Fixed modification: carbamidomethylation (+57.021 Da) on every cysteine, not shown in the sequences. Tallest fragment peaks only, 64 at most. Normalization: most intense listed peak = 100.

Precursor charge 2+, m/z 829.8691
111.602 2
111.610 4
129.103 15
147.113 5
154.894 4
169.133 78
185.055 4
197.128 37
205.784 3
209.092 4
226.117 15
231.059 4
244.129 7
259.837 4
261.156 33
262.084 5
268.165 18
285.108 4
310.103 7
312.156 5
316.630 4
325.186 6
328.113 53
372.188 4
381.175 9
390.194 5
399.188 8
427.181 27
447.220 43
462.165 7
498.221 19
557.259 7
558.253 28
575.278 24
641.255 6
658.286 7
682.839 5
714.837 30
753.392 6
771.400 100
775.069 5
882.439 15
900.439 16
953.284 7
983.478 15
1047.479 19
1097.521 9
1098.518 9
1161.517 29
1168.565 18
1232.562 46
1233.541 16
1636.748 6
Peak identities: [(147.113, "y1"), (261.156, "y2"), (390.194, "y3"), (447.220, "y4"), (575.278, "y5"), (771.400, "y7"), (900.439, "y8"), (1047.479, "y9"), (1161.517, "y10"), (1232.562, "y11"), (714.837, "y13^2+"), (231.059, "b2"), (328.113, "b3"), (427.181, "b4"), (498.221, "b5"), (129.103, "y1-H2O"), (244.129, "y2-NH3"), (372.188, "y3-H2O"), (557.259, "y5-H2O"), (558.253, "y5-NH3"), (753.392, "y7-H2O"), (882.439, "y8-H2O"), (983.478, "y9-CH4SO"), (1097.521, "y10-CH4SO"), (1168.565, "y11-CH4SO"), (682.839, "y13-CH4SO^2+"), (310.103, "b3-H2O"), (399.188, "a4"), (169.133, "PV-CO internal"), (197.128, "PV internal"), (262.084, "NM(ox) internal"), (268.165, "PVA internal"), (312.156, "DPV internal"), (325.186, "PVQ internal"), (462.165, "ANM(ox)E internal"), (658.286, "PVANM(ox)E internal"), (1098.518, "y10-CH4SO isotope")]
Matches:
- DDPVANM(ox)EPVQGENK (confidence 99%)
Mods: oxidation on M7; Precursor error: -1.0 ppm; Share of listed intensity explained: 89%; Bond coverage: 12 of 14; Protein: Dynein axonemal assembly factor 10 (DNAAF10, Q96MX6); Residues: 150-164; Protein's organism: Homo sapiens

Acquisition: The sample is from Homo sapiens. Enzymatic digestion was performed using trypsin. The technique used to fragment the peptides was HCD.